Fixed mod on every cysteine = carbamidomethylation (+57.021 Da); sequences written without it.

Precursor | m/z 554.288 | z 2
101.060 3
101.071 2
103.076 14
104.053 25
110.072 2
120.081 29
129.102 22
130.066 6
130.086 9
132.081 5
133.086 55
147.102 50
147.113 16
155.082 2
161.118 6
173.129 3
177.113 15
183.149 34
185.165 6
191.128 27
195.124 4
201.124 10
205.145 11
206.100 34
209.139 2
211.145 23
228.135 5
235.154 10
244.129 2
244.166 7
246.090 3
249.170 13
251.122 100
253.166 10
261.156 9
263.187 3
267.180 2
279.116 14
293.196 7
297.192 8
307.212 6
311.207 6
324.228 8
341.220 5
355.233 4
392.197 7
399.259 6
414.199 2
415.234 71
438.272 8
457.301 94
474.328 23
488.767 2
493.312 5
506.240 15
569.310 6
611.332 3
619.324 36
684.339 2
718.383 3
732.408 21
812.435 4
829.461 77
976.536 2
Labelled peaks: {"y1 +K": 147.113, "y2 +N": 261.156, "y3 +M": 392.197, "y4 +N": 506.240, "y5 +L": 619.324, "y6 +L": 732.408, "y7 +P": 829.461, "y7++": 415.234, "y8 +F": 976.536, "y8++": 488.767, "b2 +MF": 279.116, "y1-H2O": 129.102, "y1-NH3": 130.086, "y2-NH3": 244.129, "y7-NH3": 812.435, "a2": 251.122, "int(PL-CO)": 183.149, "int(PL)": 211.145, "int(LN)": 228.135, "int(NM)": 246.090, "int(PLL)": 324.228, "int(LLN)": 341.220, "int(PLLN)": 438.272, "int(PLLNM)": 569.310, "M immonium": 104.053, "F immonium": 120.081}
Suggested sequence: MFPLLNMNK
Confidence: very high
Molecular formula: C50H82N12O12S2
Calculated mass: 1106.5617 Da
Protein match: Dimethylglycine dehydrogenase, mitochondrial (DMGDH, Q9UI17)
Protein's organism: Homo sapiens
Order not shown by the fragments: none

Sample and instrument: Sample species: Homo sapiens. Fragmentation used: HCD.